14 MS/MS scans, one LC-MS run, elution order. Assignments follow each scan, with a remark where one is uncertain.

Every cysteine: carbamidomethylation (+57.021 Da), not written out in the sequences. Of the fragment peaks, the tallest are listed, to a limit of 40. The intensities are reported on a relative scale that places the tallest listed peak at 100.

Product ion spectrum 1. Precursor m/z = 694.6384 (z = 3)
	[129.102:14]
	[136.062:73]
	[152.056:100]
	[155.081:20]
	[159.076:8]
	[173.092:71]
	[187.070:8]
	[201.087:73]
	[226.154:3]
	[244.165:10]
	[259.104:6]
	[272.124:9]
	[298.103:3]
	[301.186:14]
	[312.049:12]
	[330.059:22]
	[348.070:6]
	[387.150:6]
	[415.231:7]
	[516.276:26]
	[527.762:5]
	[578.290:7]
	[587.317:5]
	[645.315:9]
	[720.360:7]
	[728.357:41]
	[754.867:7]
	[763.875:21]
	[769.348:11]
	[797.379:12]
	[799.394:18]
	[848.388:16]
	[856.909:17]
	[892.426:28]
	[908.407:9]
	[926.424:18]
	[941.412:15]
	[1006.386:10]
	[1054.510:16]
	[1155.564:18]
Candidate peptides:
* AEADASGNLTKES[Phospho]PDTNGPK (99%)
Assigned peaks: [(129.102, "y1-H2O"), (155.081, "internal GP"), (159.076, "internal AS"), (173.092, "a2"), (187.070, "internal AD"), (201.087, "b2"), (226.154, "y2-H2O"), (244.165, "y2"), (259.104, "internal SGN"), (272.124, "b3"), (301.186, "y3"), (387.150, "b4"), (415.231, "y4"), (516.276, "y5"), (527.762, "y10-H3PO4++"), (578.290, "y11-H3PO4++"), (720.360, "y14-H3PO4++"), (728.357, "y7"), (763.875, "y15-H3PO4++"), (769.348, "y14++"), (797.379, "y8-H3PO4"), (799.394, "y16-H3PO4++"), (848.388, "y16++"), (856.909, "y17-H3PO4++"), (892.426, "y18-H3PO4++"), (926.424, "y9-H3PO4"), (941.412, "y18++"), (1006.386, "y9-H2O"), (1054.510, "y10-H3PO4"), (1155.564, "y11-H3PO4")]

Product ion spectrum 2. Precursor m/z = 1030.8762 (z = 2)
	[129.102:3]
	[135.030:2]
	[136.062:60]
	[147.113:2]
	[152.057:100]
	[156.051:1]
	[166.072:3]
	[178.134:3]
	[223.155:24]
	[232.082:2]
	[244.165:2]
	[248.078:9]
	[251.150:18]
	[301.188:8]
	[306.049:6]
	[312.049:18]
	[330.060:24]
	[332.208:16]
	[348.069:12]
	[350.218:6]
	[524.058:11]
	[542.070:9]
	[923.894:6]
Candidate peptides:
* HIVSNDS[Phospho]SDS[Phospho]DDEAQGPK (15%)
* HIVS[Phospho]NDSSDS[Phospho]DDEAQGPK (15%)
* HIVSNDSS[Phospho]DS[Phospho]DDEAQGPK (15%)
* HIVSNDS[Phospho]S[Phospho]DSDDEAQGPK (15%)
* none of these (40%)
Assigned peaks (first sequence): [(129.102, "y1-H2O"), (147.113, "y1"), (223.155, "a2"), (244.165, "y2"), (251.150, "b2"), (301.188, "y3"), (332.208, "b3-H2O"), (350.218, "b3")]

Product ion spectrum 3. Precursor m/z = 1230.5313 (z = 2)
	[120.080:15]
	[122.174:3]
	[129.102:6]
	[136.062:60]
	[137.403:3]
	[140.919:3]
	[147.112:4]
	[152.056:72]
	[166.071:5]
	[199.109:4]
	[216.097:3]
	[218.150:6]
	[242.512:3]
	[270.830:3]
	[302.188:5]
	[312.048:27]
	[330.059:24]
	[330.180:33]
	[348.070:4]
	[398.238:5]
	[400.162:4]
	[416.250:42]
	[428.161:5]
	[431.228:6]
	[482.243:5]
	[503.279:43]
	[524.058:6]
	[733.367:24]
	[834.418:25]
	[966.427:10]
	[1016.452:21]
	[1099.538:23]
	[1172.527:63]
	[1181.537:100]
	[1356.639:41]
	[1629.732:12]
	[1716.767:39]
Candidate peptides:
* S[Phospho]LFTSQSSGEGEAHQTTESPTAK (90%)
* SLFT[Phospho]SQSSGEGEAHQTTESPTAK (5%)
Assigned peaks (first sequence): [(120.080, "imm(F)"), (129.102, "y1-H2O"), (147.112, "y1"), (199.109, "internal PT"), (216.097, "internal SQ"), (218.150, "y2"), (330.180, "b3-H3PO4"), (398.238, "y4-H2O"), (400.162, "a3"), (416.250, "y4"), (428.161, "b3"), (431.228, "b4-H3PO4"), (503.279, "y5"), (733.367, "y7"), (834.418, "y8"), (966.427, "y19++"), (1099.538, "y10"), (1181.537, "prec-H3PO4++"), (1356.639, "y13"), (1629.732, "y16"), (1716.767, "y17")]

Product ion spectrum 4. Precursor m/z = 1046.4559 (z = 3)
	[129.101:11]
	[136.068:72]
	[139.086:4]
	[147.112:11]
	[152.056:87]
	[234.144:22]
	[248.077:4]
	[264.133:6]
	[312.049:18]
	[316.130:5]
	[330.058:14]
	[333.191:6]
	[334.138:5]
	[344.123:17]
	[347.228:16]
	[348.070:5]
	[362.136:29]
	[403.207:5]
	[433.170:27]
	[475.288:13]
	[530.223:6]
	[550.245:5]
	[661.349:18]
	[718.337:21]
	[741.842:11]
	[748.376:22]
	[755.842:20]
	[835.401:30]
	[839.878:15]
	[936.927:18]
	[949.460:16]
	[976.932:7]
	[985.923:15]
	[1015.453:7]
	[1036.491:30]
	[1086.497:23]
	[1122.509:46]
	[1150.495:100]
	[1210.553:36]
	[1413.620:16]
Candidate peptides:
* QSYAPAPHPM[Oxidation]APPS[Phospho]PSTNSSSNSSGEQLSK (70%)
* QSYAPAPHPM[Oxidation]APPSPS[Phospho]TNSSSNSSGEQLSK (15%)
* none of these (15%)
Assigned peaks (first sequence): [(129.101, "y1-H2O"), (147.112, "y1"), (234.144, "y2"), (316.130, "internal PM[Oxidation]A"), (347.228, "y3"), (362.136, "b3-NH3"), (403.207, "internal PAPH"), (433.170, "b4-NH3"), (475.288, "y4"), (530.223, "b5-NH3"), (550.245, "internal PHPM[Oxidation]A"), (661.349, "y6"), (748.376, "y7"), (835.401, "y8"), (839.878, "y17-H3PO4++"), (936.927, "y19-H3PO4++"), (949.460, "b9"), (985.923, "y19++"), (1036.491, "y10"), (1150.495, "b11-NH3"), (1210.553, "y12")]

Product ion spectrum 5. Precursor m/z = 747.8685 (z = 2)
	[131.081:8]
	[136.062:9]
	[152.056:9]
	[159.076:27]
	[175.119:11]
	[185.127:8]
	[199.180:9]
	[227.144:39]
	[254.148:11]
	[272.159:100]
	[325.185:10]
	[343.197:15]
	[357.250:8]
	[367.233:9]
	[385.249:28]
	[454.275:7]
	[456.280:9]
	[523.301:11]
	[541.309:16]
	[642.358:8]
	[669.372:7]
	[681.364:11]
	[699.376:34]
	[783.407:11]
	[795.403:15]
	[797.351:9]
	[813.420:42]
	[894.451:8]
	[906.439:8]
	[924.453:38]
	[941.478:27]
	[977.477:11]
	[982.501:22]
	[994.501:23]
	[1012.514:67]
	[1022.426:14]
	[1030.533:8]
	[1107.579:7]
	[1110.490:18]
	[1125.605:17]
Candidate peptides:
* SALLAQNGTSS[Phospho]LPR (95%)
* SALLAQNGTS[Phospho]SLPR (5%)
Assigned peaks (first sequence): [(131.081, "a2"), (159.076, "b2"), (175.119, "y1"), (185.127, "internal AL"), (254.148, "b3-H2O"), (272.159, "b3"), (357.250, "a4"), (367.233, "b4-H2O"), (385.249, "b4"), (454.275, "y4-H3PO4"), (456.280, "b5"), (541.309, "y5-H3PO4"), (642.358, "y6-H3PO4"), (681.364, "b7-NH3"), (699.376, "y7-H3PO4"), (797.351, "y7"), (813.420, "y8-H3PO4"), (941.478, "y9-H3PO4"), (1012.514, "b11-H3PO4"), (1022.426, "y9-NH3"), (1110.490, "b11")]

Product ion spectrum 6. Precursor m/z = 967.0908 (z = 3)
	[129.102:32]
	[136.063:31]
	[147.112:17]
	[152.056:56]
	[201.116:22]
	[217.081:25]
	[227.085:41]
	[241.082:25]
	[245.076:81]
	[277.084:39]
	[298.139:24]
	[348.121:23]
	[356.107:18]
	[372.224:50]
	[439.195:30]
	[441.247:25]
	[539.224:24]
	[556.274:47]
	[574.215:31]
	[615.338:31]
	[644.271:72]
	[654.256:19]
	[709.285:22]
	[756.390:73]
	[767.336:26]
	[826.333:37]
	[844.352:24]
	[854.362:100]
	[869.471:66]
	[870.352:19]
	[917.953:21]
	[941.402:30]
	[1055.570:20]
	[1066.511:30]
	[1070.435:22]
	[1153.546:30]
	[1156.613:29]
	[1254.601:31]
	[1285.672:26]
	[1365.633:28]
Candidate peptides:
* EAPKEECPEAM[Oxidation]EVETSVISIDS[Phospho]PQK (99%)
Assigned peaks: [(129.102, "y1-H2O"), (147.112, "y1"), (277.084, "internal M[Oxidation]E"), (298.139, "b3"), (348.121, "internal EAM[Oxidation]"), (372.224, "y3"), (441.247, "y4-H3PO4"), (539.224, "y4"), (556.274, "y5-H3PO4"), (574.215, "internal PEAM[Oxidation]E"), (644.271, "internal PKEEC"), (654.256, "y5"), (709.285, "b12++"), (756.390, "y7-H3PO4"), (767.336, "y6"), (826.333, "b7-H2O"), (844.352, "b7"), (854.362, "y7"), (869.471, "y8-H3PO4"), (941.402, "b8"), (1055.570, "y10-H3PO4"), (1066.511, "y9"), (1070.435, "b9"), (1153.546, "y10"), (1156.613, "y11-H3PO4"), (1254.601, "y11"), (1285.672, "y12-H3PO4"), (1365.633, "y12-H2O")]

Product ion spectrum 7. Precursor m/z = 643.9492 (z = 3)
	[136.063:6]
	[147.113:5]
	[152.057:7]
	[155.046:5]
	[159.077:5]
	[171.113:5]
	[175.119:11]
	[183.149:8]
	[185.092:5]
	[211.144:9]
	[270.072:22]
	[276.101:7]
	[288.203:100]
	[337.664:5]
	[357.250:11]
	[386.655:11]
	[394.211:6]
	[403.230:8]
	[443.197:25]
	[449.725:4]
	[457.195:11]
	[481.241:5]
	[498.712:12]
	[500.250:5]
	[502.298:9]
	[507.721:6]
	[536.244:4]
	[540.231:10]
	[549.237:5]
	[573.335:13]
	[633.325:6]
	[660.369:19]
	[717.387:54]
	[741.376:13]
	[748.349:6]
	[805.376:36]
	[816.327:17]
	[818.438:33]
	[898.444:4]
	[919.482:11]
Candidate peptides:
* LPS[Phospho]GSGPAS[Phospho]PTTGSAVDIR (50%)
* LPSGS[Phospho]GPAS[Phospho]PTTGSAVDIR (50%)
Assigned peaks (first sequence): [(159.077, "internal TG"), (171.113, "internal AV"), (175.119, "y1"), (183.149, "a2"), (211.144, "b2"), (288.203, "y2"), (403.230, "y3"), (481.241, "b6-H3PO4"), (502.298, "y4"), (573.335, "y5"), (660.369, "y6"), (717.387, "y7"), (748.349, "y15++"), (816.327, "b9-H3PO4"), (818.438, "y8"), (919.482, "y9")]

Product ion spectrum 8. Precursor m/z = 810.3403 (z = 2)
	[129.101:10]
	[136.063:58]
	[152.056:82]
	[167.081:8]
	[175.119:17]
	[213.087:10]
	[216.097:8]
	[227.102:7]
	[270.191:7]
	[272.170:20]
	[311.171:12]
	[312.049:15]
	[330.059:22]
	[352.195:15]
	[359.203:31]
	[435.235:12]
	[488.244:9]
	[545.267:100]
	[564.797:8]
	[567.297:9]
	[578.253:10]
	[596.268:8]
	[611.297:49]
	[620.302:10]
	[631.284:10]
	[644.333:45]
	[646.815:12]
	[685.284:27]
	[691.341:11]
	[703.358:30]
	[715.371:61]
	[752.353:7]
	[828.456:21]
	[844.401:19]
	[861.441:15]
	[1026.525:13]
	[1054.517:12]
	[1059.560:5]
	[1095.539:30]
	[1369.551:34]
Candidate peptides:
* LAS[Phospho]GSS[Phospho]ELAVGESPR (65%)
* LASGS[Phospho]S[Phospho]ELAVGESPR (30%)
Assigned peaks (first sequence): [(175.119, "y1"), (272.170, "y2"), (311.171, "b4-H3PO4"), (359.203, "y3"), (488.244, "y4"), (545.267, "y5"), (644.333, "y6"), (715.371, "y7"), (828.456, "y8"), (1026.525, "y10-H3PO4")]

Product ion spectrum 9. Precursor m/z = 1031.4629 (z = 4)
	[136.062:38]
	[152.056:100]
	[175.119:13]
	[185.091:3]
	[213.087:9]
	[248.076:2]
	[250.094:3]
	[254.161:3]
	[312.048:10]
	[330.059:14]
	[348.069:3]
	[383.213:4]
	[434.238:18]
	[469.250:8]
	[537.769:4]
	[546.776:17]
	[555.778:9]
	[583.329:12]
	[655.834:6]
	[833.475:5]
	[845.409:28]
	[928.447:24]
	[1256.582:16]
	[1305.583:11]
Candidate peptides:
* RPPSQSLTSSSLSSPDIFDS[Phospho]PS[Phospho]PEEDKEEHISLAHR (20%)
* RPPSQSLTSSS[Phospho]LSSPDIFDSPS[Phospho]PEEDKEEHISLAHR (10%)
* RPPSQSLTS[Phospho]SSLSSPDIFDSPS[Phospho]PEEDKEEHISLAHR (10%)
* RPPSQSLTSS[Phospho]SLSSPDIFDSPS[Phospho]PEEDKEEHISLAHR (10%)
* none of these (50%)
Assigned peaks (first sequence): [(175.119, "y1"), (254.161, "b2"), (383.213, "y3"), (434.238, "b8++"), (537.769, "y9-NH3++"), (555.778, "b11-H2O++"), (583.329, "y5"), (655.834, "b13-H2O++"), (833.475, "y7"), (845.409, "y14++"), (928.447, "y16-H3PO4++"), (1305.583, "y22-H3PO4++")]

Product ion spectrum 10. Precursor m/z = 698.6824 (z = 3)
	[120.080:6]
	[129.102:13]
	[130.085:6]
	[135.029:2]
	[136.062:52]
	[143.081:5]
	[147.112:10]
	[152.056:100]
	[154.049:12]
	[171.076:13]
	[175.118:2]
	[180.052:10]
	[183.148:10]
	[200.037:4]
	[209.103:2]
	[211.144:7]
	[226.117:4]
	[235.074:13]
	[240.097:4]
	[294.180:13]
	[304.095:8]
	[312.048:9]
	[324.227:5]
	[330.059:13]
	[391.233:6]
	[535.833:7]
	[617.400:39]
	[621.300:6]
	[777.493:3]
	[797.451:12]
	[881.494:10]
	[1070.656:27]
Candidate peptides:
* SM[Oxidation]S[Phospho]VDLSHAPLKDPLLFK (85%)
* none of these (15%)
Assigned peaks: [(120.080, "imm(F)"), (129.102, "y1-H2O"), (130.085, "y1-NH3"), (147.112, "y1"), (171.076, "b2-CH4SO"), (235.074, "b2"), (294.180, "y2"), (304.095, "b3-H3PO4"), (324.227, "internal PLL"), (535.833, "y9++"), (617.400, "y5"), (797.451, "y14++"), (881.494, "y16-H3PO4++"), (1070.656, "y9")]

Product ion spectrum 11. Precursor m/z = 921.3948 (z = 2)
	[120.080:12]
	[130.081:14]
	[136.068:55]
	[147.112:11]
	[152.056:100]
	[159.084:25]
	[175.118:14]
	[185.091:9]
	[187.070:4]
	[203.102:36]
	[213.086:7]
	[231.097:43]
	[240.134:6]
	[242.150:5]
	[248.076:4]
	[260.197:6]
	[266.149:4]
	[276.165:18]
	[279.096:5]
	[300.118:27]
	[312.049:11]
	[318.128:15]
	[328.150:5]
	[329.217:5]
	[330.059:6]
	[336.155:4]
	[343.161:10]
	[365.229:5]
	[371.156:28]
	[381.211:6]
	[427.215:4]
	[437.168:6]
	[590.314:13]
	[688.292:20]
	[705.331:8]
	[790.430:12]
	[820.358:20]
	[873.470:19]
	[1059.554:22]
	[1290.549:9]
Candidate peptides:
* TESAYDWTSLSSSS[Phospho]IK (75%)
* TESAYDWTSLSSS[Phospho]SIK (10%)
* TESAYDWTSLS[Phospho]SSSIK (5%)
* TESAYDWTSLSS[Phospho]SSIK (5%)
Assigned peaks (first sequence): [(147.112, "y1"), (203.102, "a2"), (213.086, "b2-H2O"), (231.097, "b2"), (260.197, "y2"), (300.118, "b3-H2O"), (318.128, "b3"), (329.217, "y3-H3PO4"), (371.156, "b4-H2O"), (437.168, "internal SAYD"), (590.314, "y6-H3PO4"), (688.292, "y6"), (790.430, "y8-H3PO4"), (1290.549, "y11")]

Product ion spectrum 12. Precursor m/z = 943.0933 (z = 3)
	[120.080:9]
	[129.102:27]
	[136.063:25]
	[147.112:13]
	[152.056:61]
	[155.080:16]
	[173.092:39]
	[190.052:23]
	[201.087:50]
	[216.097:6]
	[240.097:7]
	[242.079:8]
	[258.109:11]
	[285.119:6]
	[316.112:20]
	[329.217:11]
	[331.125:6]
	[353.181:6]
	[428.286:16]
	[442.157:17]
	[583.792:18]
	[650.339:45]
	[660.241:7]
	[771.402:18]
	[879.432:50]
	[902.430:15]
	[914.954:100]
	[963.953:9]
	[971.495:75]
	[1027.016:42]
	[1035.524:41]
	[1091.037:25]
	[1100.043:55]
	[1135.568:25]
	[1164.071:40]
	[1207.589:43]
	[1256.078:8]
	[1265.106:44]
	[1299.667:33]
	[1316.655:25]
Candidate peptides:
* AEDSGAEQLASEIEPSREESWVS[Phospho]IK (85%)
* AEDSGAEQLASEIEPSREES[Phospho]WVSIK (10%)
Assigned peaks (first sequence): [(129.102, "y1-H2O"), (147.112, "y1"), (173.092, "a2"), (201.087, "b2"), (216.097, "internal SGA"), (240.097, "internal EQ-H2O"), (258.109, "internal EQ"), (316.112, "b3"), (329.217, "y3-H3PO4"), (331.125, "internal DSGA"), (428.286, "y4-H3PO4"), (442.157, "b5-H2O"), (650.339, "y11-H3PO4++"), (660.241, "b7"), (771.402, "y13-H3PO4++"), (879.432, "y15-H3PO4++"), (914.954, "y16-H3PO4++"), (963.953, "y16++"), (971.495, "y17-H3PO4++"), (1035.524, "y18-H3PO4++"), (1100.043, "y19-H3PO4++"), (1135.568, "y20-H3PO4++"), (1164.071, "y21-H3PO4++"), (1207.589, "y22-H3PO4++"), (1265.106, "y23-H3PO4++"), (1299.667, "y11-H3PO4")]

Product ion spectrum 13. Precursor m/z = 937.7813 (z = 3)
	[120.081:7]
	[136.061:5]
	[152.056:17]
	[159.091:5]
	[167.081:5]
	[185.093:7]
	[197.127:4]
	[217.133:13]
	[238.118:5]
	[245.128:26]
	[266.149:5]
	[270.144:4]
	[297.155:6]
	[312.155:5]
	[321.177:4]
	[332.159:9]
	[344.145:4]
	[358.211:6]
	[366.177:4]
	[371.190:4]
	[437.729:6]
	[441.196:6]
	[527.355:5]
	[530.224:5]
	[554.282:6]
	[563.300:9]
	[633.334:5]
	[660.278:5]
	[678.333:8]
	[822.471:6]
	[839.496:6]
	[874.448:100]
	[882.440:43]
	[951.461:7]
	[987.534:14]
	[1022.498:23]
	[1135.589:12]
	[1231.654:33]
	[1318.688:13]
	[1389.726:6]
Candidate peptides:
* VSTTTDS[Phospho]PVSPAQAASPFIPVDELSSK (40%)
* VSTTTDSPVS[Phospho]PAQAASPFIPVDELSSK (35%)
* VS[Phospho]TTTDSPVSPAQAASPFIPVDELSSK (5%)
* none of these (20%)
Assigned peaks (first sequence): [(120.081, "imm(F)"), (167.081, "internal SP-H2O"), (185.093, "internal SP"), (197.127, "internal PV"), (217.133, "internal PF-CO"), (245.128, "internal PF"), (270.144, "b3-H2O"), (297.155, "internal PAQ"), (312.155, "internal PVD"), (321.177, "y3"), (332.159, "internal SPF"), (344.145, "internal VDE"), (358.211, "internal PFI"), (371.190, "b4-H2O"), (437.729, "y8++"), (441.196, "internal PVDE"), (554.282, "internal PVDEL"), (563.300, "y5"), (678.333, "y6"), (874.448, "y8"), (987.534, "y9"), (1231.654, "y11"), (1318.688, "y12"), (1389.726, "y13")]

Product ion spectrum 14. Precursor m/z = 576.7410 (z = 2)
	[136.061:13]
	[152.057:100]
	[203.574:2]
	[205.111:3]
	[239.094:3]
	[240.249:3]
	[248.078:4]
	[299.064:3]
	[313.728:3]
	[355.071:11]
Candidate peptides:
* [Gln->pyro-Glu]-QY[Phospho]YVNQFK (55%)
* [Gln->pyro-Glu]-QYY[Phospho]VNQFK (5%)
* none of these (40%)
Assigned peaks (first sequence): [(355.071, "b2")]

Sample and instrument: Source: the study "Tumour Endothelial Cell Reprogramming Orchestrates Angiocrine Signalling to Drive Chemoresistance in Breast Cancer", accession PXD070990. Origin (species): Mus musculus. The study asks how doxorubicin-induced reprogramming of tumour endothelial cells alters angiocrine signalling and promotes chemoresistance in the MMTV-PyMT mouse breast cancer model. For phosphoproteomics, MMTV-PyMT tumour-derived cancer cells were primed with conditioned media from tumour endothelial cells treated with vehicle or doxorubicin, then treated with vehicle (PBS) or doxorubicin for 45 minutes or 2 days. Sample details: strain: MMTV-PyMT tumour-derived cancer cells; material: cultured tumour epithelial cells; time: 2 days; extract: phosphopeptides (TiO2 enrichment). Peptides were generated by digestion with trypsin. The peptides were measured on Q Exactive.